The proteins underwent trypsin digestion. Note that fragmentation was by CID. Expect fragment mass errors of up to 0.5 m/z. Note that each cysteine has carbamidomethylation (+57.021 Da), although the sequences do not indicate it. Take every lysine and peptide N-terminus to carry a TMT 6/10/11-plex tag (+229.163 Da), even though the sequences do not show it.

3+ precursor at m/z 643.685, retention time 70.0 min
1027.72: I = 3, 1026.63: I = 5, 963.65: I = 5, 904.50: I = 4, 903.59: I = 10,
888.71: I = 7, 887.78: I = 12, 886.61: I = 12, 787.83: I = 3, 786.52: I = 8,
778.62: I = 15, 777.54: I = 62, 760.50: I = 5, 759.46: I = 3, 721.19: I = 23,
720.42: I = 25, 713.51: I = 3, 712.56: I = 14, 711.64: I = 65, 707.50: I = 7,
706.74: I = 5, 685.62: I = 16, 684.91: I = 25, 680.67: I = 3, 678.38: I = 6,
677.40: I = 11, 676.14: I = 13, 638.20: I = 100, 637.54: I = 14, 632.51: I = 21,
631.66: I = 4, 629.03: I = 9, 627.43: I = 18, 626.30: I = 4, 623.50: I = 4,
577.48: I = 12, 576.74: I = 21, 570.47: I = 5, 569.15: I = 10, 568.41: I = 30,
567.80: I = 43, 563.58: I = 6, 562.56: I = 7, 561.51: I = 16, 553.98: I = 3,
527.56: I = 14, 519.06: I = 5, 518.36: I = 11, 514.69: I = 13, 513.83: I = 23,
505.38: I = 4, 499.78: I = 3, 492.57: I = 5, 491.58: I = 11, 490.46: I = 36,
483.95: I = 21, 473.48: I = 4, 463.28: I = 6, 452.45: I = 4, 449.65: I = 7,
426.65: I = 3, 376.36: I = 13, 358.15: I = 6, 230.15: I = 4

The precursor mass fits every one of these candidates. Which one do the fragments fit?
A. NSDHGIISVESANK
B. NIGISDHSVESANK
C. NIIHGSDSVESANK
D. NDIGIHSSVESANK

NIIHGSDSVESANK, option C. A count of matched b and y ions gives 11 for A, 12 for B, 14 for C and 11 for D.

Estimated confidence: near certain
Interpreted peaks:
- 376.36: y1
- 483.95: b7²⁺
- 490.46: y2
- 491.58: y2 isotope
- 518.36: b8-H2O²⁺
- 527.56: b8²⁺
- 561.51: y3
- 562.56: y3 isotope
- 567.80: b9-H2O²⁺
- 570.47: b3
- 576.74: b9²⁺
- 632.51: b10-H2O²⁺
- 676.14: b11-H2O²⁺
- 680.67: y11²⁺
- 684.91: b11²⁺
- 707.50: b4
- 711.64: b12-H2O²⁺
- 720.42: b12²⁺
- 759.46: y5-H2O
- 760.50: y5-NH3
- 777.54: y5
- 778.62: y5 isotope
- 963.65: y7